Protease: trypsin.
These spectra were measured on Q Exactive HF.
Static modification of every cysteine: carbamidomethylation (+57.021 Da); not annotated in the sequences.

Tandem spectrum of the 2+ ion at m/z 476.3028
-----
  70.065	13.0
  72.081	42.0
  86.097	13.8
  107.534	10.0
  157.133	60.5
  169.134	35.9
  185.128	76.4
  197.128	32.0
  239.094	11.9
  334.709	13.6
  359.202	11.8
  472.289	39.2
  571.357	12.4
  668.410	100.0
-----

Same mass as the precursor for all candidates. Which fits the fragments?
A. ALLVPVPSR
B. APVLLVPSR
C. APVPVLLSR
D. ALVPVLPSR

Answer: D

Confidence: very high
Assigned peaks:
359.202: y3+
472.289: y4+
571.357: y5+
668.410: y6+
334.709: y6++
185.128: b2+
157.133: a2+
169.134: internal VP-CO
197.128: internal VP
70.065: immonium P
72.081: immonium V
86.097: immonium L/I